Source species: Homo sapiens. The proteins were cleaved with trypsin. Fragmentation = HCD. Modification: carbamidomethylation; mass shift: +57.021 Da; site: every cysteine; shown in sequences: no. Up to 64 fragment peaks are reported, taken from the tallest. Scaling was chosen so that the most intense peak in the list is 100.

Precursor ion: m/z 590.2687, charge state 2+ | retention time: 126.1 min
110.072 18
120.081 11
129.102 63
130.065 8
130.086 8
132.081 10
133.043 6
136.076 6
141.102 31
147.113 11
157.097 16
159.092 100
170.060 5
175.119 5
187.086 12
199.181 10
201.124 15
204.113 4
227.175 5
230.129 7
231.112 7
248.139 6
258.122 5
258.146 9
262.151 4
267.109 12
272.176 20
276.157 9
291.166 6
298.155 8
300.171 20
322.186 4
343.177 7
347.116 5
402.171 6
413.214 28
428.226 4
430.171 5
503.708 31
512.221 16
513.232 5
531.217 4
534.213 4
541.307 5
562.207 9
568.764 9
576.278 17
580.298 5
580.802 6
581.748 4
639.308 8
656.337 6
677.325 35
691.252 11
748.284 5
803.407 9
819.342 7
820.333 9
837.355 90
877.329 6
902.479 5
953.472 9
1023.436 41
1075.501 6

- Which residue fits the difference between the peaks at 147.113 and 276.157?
  They sit 129.044 apart, and that matches glutamate (E) (residue mass 129.043).

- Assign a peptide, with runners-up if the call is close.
  (+43.01)-LWCTYHEK
Estimated confidence: confident, 99%
Lower-ranked matches: none

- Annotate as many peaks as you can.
  110.072: H immonium
129.102: a1
130.086: y1-NH3
133.043: C(cam) immonium
136.076: Y immonium
147.113: y1
157.097: b1
159.092: W immonium
258.146: y2-H2O
267.109: internal HE
276.157: y2
343.177: b2
347.116: internal WC
413.214: y3
430.171: internal YHE
503.708: y7-NH3^2+
512.221: y7^2+
531.217: internal TYHE
562.207: internal CTYH
576.278: y4
581.748: precursor-NH3^2+
677.325: y5
819.342: y6-H2O
820.333: y6-NH3
837.355: y6
1023.436: y7

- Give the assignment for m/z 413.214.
  That peak, m/z 413.214, is y3: the last 3 residues (HEK), charge 1+.

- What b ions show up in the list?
  b1 and b2.